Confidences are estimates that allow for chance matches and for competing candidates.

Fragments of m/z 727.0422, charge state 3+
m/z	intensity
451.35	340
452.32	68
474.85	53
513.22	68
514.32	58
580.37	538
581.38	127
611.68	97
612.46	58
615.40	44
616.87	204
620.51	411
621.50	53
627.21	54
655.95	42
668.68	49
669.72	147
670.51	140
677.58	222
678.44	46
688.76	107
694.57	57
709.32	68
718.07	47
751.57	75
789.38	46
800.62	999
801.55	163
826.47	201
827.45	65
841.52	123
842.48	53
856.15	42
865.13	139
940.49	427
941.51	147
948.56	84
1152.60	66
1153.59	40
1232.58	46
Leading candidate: (tmtpro)-QS(ph)IINPDWNFEK(tmtpro)
Assignment confidence: 0.90
Chemical formula: C84[13C]14H150N19[15N]4O30P | Calculated mass: 2178.1008 Da | Precursor error: +1.8 ppm | Intensity explained: 72% | Bond coverage: 6 of 11 | Residues the ladder does not order: Q1-I4, P6-D7, N9-F10
Matched peaks:
451.35,y1
452.32,y1 iso1
580.37,y2
581.38,y2 iso1
615.40,b3-H3PO4
620.51,y7 2+
669.72,b8 2+
677.58,y8 2+
751.57,b10-H3PO4 2+
800.62,b10 2+
826.47,b4
827.45,b4 iso1
841.52,y4
865.13,b11 2+ or y11-H2O 2+
940.49,b5
941.51,b5 iso1
1152.60,b7
1153.59,b7 iso1

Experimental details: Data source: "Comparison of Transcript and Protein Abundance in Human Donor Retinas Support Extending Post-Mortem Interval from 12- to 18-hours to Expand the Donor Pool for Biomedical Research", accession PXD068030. The sample analysed here came from Homo sapiens. Sample details: material: retina (macular punch inferior to fovea); mixed in multiplex: post-mortem interval 12 h and 18 h, 7 donors; fraction: high pH fraction 26% acetonitrile. Digestion enzyme: trypsin. Spectra were acquired by CID fragmentation; the instrument was Orbitrap Eclipse. MS2 resolution: low (0.5 m/z tolerance).